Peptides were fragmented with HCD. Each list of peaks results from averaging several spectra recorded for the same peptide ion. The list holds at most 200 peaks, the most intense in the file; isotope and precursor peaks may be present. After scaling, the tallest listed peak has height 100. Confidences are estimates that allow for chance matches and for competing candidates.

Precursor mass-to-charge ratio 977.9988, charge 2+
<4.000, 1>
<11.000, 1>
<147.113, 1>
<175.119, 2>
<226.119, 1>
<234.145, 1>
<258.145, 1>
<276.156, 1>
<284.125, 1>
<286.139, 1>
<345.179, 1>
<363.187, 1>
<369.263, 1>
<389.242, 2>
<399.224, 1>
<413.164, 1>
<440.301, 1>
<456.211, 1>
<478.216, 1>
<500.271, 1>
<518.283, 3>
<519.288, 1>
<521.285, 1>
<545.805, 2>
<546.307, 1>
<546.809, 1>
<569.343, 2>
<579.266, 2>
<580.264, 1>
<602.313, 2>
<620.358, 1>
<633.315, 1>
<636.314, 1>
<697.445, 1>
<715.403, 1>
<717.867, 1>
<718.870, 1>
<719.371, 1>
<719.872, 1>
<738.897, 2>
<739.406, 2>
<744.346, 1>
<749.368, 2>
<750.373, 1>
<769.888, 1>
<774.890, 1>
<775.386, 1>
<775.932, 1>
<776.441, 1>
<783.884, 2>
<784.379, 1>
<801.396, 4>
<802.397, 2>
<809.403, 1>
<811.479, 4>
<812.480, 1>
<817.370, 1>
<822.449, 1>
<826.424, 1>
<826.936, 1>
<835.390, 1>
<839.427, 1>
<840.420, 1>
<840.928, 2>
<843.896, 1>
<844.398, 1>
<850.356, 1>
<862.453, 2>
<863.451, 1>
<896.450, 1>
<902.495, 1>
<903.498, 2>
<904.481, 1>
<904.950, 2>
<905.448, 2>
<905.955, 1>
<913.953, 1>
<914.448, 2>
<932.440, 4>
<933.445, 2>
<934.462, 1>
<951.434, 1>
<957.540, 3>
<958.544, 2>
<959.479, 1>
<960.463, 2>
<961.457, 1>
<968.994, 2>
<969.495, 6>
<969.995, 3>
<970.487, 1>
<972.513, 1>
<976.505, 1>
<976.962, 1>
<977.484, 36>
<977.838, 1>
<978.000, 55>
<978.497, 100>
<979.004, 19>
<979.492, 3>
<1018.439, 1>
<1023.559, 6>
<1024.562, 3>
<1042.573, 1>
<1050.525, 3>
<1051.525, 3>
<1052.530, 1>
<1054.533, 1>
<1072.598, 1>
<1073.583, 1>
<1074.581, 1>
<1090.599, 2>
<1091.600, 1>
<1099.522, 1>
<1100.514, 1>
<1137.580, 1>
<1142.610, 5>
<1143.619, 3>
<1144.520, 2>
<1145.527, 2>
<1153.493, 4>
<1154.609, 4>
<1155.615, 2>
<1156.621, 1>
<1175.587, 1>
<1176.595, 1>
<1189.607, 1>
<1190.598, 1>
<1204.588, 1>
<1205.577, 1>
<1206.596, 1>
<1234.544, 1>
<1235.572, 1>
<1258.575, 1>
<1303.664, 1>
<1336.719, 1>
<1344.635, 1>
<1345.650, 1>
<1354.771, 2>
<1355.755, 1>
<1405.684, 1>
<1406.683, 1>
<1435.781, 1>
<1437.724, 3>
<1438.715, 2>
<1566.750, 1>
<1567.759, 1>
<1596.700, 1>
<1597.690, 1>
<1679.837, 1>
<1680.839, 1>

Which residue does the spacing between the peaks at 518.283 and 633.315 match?
Taking the difference yields 115.032, in agreement with aspartate (D), residue mass 115.027.

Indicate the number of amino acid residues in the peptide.
17 residues long.

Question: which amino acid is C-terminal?
K, that is, lysine.

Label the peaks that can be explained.
y1 at 147.113 | y2 at 276.156 | y3 at 389.242 | y4 at 518.283 | y5 at 633.315 | y7 at 801.396 | y8 at 932.440 | y10 at 1144.520 | y11 at 1258.575 | b3 at 369.263 | b4 at 440.301 | b5 at 569.343 | b6 at 697.445 | b7 at 811.479 | b9 at 1023.559 | b10 at 1154.609 | b13 at 1437.724 | b13++ at 719.371 | b14 at 1566.750 | b14++ at 783.884 | b15 at 1679.837 | b15++ at 840.420 | b16++ at 904.950 | y2-H2O at 258.145 | y4-H2O at 500.271 | y8-H2O at 914.448 | y13-H2O++ at 749.368 | b10-NH3 at 1137.580 | b14-H2O++ at 774.890 | b16-NH3++ at 896.450 | precursor-H2O++ at 968.994 | precursor-NH3++ at 969.495 | precursor++ at 978.000 | internal-PAD at 284.125 | internal-PADE at 413.164 | y4 isotope at 519.288 | b13++ isotope at 719.872 | b14-H2O++ isotope at 775.386 | b14++ isotope at 784.379 | y7 isotope at 802.397 | b7 isotope at 812.480 | b15++ isotope at 840.928 | b16++ isotope at 905.448 | b16++ 2nd isotope at 905.955 | y8 isotope at 933.445 | y8 2nd isotope at 934.462 | precursor-NH3++ isotope at 969.995 | precursor-NH3++ 2nd isotope at 970.487 | precursor++ isotope at 978.497 | precursor++ 2nd isotope at 979.004 | precursor++ 3rd isotope at 979.492 | b9 isotope at 1024.562 | y10 isotope at 1145.527 | b10 isotope at 1155.615 | b10 2nd isotope at 1156.621 | b13 isotope at 1438.715 | b14 isotope at 1567.759 | b15 isotope at 1680.839

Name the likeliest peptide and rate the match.
#1 RLVAEKNPDMPADELEK, very strong, 99%

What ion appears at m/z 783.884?
That peak, m/z 783.884, is b14++: the first 14 residues (RLVAEKNPDMPADE), charge 2+.

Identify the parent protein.
Arginine--tRNA ligase (argS, P11875), residues 403 to 419.